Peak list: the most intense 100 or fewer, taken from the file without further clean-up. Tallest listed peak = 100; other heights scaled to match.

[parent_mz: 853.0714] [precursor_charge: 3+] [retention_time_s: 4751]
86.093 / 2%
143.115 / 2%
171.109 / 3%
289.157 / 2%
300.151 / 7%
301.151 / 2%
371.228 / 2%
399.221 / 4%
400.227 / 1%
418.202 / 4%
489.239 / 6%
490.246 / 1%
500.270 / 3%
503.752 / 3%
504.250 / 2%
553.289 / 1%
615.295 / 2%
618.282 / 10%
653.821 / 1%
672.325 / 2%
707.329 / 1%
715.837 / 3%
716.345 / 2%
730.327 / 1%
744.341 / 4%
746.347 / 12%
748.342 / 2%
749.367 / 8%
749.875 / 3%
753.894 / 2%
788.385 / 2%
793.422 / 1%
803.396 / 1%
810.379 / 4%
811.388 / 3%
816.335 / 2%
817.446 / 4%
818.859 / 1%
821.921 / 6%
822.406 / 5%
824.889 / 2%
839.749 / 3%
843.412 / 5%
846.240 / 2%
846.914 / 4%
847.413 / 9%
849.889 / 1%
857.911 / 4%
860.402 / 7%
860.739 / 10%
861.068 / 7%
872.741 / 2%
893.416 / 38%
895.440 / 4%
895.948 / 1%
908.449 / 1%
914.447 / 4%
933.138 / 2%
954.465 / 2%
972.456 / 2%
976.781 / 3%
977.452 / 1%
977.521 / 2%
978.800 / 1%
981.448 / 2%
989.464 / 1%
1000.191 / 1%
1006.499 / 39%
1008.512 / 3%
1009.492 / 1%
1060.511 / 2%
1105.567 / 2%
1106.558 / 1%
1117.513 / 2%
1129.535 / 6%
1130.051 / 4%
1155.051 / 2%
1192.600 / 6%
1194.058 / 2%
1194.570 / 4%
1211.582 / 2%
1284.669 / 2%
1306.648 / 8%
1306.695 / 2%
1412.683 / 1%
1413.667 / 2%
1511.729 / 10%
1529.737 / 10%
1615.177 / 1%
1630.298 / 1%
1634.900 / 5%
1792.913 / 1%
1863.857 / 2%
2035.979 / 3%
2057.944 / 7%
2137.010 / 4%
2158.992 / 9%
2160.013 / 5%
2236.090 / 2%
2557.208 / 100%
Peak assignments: y2 at 289.157; y3 at 418.202; y4 at 489.239; y5 at 618.282; y6 at 746.347; y7 at 893.416; y8 at 1006.499; y8 2+ at 503.752; y9 at 1105.567; y9 2+ at 553.289; y10 at 1192.600; y11 at 1306.648; y11 2+ at 653.821; y13 2+ at 753.894; y15 2+ at 857.911; y18 at 2057.944; y19 at 2158.992; y20 2+ at 1129.535; y21 2+ at 1194.058; b2 at 171.109; b3 at 300.151; b4 at 399.221; b5 at 500.270; b6 at 615.295; b7 at 744.341; b8 at 843.412; b9 at 914.447; y8-NH3 at 989.464; a2 at 143.115; a4 at 371.228; a7 at 716.345; p-NH3 3+ at 847.413; p at 2557.208; internal-NSV at 301.151; b4 13C at 400.227; y4 13C at 490.246; y8 2+ 13C at 504.250
Rank 1: GLEVTDEVADSINSVIFQEAENR with a sodium ion in place of a proton (+21.982 Da) (unlocalised) (prob. 90%)
Species: Cuniculiplasma divulgatum; Measured neutral mass: 2556.192 Da

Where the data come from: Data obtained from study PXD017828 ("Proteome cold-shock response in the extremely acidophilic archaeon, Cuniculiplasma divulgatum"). Source species: Cuniculiplasma divulgatum. The study asks how the acidophilic archaeon Cuniculiplasma divulgatum responds to a short cold shock. Triplicate exponential cultures grown at 37 °C were split; one half was placed at 0 °C for 3 h while the other half stayed at 37 °C, and intracellular proteomes were compared by label-free quantification. The sample: strain: S5 (JCM 30642T); material: cells; medium: modified DSMZ medium 88. The peptides come from proteins digested with trypsin.